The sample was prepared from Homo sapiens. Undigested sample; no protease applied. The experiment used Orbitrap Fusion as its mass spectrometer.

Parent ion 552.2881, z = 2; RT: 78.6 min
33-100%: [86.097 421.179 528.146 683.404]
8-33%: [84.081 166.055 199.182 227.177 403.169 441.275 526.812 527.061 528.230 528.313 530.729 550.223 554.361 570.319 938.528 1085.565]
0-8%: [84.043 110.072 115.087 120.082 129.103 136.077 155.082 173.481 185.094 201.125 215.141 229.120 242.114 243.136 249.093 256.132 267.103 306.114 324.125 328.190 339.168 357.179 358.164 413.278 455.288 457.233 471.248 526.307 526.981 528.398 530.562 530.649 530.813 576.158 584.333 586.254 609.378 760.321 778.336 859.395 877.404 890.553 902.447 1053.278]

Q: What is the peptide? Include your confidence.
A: {"ILVDLEPGTM(ox)": "near certain"}

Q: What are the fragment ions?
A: y1 166.06, y2 267.10, y3 324.13, y4 421.18, y5 550.22, y7 778.34, y8 877.40, b2 227.18, b4 441.28, b5 554.36, b6 683.40, b9 938.53, y2-H2O 249.09, y3-H2O 306.11, y4-CH4SO 357.18, y4-H2O 403.17, y7-H2O 760.32, y8-H2O 859.40, a2 199.18, a4 413.28, internal PG 155.08, internal DL-CO 201.13, internal LE-CO 215.14, internal DL 229.12, internal LE 243.14, internal PGT 256.13, internal LVD 328.19, internal DLE 358.16, internal VDLE 457.23, imm. L/I 86.10